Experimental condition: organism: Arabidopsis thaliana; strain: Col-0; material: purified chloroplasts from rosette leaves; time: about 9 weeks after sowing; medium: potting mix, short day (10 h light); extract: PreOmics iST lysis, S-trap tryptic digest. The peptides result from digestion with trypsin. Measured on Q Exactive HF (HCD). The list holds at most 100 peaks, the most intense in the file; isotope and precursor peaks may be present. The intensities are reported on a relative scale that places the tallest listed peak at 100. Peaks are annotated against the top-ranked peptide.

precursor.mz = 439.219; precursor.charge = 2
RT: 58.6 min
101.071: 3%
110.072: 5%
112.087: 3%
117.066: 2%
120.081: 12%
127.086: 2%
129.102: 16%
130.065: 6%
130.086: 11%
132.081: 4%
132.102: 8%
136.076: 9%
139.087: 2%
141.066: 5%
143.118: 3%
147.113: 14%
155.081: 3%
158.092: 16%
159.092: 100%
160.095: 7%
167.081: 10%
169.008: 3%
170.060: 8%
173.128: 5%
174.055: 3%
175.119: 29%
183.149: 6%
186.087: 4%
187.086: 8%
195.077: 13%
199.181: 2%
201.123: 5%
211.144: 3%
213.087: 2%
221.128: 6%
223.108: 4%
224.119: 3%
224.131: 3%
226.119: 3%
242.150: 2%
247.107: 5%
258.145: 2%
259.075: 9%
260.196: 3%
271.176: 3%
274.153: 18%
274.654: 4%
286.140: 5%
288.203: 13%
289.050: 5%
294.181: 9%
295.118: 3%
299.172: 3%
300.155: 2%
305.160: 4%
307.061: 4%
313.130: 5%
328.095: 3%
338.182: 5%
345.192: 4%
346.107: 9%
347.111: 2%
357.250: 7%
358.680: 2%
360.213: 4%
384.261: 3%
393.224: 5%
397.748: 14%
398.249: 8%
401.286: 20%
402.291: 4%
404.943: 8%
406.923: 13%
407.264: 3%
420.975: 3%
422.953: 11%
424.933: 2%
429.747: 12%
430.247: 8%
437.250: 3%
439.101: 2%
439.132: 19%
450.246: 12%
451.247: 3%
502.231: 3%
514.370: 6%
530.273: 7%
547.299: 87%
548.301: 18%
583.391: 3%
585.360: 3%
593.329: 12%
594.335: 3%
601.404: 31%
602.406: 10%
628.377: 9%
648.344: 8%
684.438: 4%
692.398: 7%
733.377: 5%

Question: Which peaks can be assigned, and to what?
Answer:
175.119 y1
393.224 y3
450.246 y4
547.299 y5
274.153 y5^2+
733.377 y6
158.092 y1-NH3
305.160 y2-NH3
530.273 y5-NH3
358.680 y6-NH3^2+
313.130 b3-H2O
117.066 a2
226.119 internal PGA
112.087 R-NH3 immonium
120.081 F immonium
159.092 W immonium
160.095 W immonium 13C
274.654 y5^2+ 13C
451.247 y4 13C
548.301 y5 13C

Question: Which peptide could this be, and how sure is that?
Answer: GSWPGAFR (98%)

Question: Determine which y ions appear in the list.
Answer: y1, y3, y4, y5 and y6.

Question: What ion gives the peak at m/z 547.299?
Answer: m/z 547.299 = y5; the last 5 residues (PGAFR), charge 1+.

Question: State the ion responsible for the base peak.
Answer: The m/z 159.092 peak is W immonium, meaning the immonium ion of tryptophan.

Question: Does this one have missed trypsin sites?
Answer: It has none.